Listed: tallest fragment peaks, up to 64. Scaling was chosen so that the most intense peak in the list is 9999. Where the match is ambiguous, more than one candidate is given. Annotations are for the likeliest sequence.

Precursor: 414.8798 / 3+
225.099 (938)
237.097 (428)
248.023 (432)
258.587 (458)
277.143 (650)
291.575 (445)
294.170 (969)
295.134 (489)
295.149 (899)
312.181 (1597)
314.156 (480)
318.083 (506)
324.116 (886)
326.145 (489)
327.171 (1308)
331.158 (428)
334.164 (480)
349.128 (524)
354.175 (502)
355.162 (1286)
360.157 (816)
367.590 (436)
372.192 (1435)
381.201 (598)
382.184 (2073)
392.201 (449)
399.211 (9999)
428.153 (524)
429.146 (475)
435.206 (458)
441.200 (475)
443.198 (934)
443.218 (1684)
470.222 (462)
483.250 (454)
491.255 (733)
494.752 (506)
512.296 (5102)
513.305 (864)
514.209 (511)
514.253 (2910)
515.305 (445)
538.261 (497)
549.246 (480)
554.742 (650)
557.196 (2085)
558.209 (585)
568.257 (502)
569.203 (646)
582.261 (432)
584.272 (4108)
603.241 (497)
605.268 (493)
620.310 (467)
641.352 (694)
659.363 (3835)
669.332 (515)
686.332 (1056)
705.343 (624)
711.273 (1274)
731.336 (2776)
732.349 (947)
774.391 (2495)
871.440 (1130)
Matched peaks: 312.18 = y2 | 399.21 = y3 | 512.30 = y4 | 659.36 = y5 | 774.39 = y6 | 871.44 = y7 | 372.19 = b3 | 584.27 = b5 | 731.34 = b6 | 294.17 = y2-H2O | 295.15 = y2-NH3 | 381.20 = y3-H2O | 382.18 = y3-NH3 | 641.35 = y5-H2O | 491.26 = y8-H2O 2+ | 549.25 = y9-NH3 2+ | 354.18 = b3-H2O | 355.16 = b3-NH3 | 225.10 = int(SH) | 360.16 = int(PDF)
Top hit: KDQPDFISHR
Posterior probability: 99%
Modified residues: none | Chemical formula: C54H83N17O17 | Precursor mass error: +1.8 ppm | Explained intensity: 58% | Source protein: DmX-like protein 2 (DMXL2, Q8TDJ6) | Protein positions: 1921-1930 | Protein's organism: Homo sapiens | Neutral mass: 1241.618 Da | Order not fixed by the main ion series: K1-Q3, H9-R10

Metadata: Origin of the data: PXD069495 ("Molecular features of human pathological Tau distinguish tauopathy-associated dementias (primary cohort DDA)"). Sample: Homo sapiens. Conditions of this sample: material: cerebral cortex; clinical group: Alzheimer disease; extract: sarkosyl-insoluble fraction. Proteolytic enzyme: trypsin. The spectra were recorded on timsTOF Pro.